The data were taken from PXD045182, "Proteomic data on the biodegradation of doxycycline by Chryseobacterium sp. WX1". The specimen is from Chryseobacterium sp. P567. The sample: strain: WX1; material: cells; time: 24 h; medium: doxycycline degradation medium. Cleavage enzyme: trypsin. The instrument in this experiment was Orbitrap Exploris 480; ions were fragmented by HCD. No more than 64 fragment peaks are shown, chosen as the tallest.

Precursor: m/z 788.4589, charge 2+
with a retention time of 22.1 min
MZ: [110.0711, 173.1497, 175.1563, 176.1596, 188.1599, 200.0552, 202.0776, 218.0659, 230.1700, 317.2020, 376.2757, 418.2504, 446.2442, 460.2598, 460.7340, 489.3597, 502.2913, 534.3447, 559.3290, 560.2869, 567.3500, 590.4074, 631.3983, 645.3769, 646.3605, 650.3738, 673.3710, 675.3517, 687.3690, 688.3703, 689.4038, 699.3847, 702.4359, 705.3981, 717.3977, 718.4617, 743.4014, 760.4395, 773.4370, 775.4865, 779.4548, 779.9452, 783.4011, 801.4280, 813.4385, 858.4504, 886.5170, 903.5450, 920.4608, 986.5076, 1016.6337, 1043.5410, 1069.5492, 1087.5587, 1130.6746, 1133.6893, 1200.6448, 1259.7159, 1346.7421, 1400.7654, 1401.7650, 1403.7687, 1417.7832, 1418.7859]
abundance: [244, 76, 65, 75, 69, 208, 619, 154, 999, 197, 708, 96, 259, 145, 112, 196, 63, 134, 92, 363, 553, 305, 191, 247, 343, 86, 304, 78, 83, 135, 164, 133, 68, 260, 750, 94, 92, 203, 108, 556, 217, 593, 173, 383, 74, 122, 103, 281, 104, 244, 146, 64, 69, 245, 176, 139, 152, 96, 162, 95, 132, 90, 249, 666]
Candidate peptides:
- [TMT6plex]-SENLQGQTLK[TMT6plex] (very high)
Modified residues: a TMT 6/10/11-plex tag on the N-terminus and a TMT 6/10/11-plex tag on K10 | Calculated monoisotopic mass: 1574.9034 Da | Matched intensity: 50% | Bonds covered: 9 of 9 | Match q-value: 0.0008 | Precursor neutral mass: 1574.903 Da | Stretches of unproven order: none
Fragment assignments:
* 376.2757 = y1
* 489.3597 = y2
* 590.4074 = y3
* 718.4617 = y4
* 775.4865 = y5
* 903.5450 = y6
* 1016.6337 = y7
* 1130.6746 = y8
* 1259.7159 = y9
* 317.2020 = b1
* 446.2442 = b2
* 560.2869 = b3
* 673.3710 = b4
* 801.4280 = b5
* 858.4504 = b6
* 986.5076 = b7
* 1087.5587 = b8
* 1200.6448 = b9
* 886.5170 = y6-NH3
* 1069.5492 = b8-H2O
* 418.2504 = a2
* 645.3769 = a4
* 773.4370 = a5
* 779.4548 = prec-H2O 2+
* 779.9452 = prec-NH3 2+
* 230.1700 = whole tag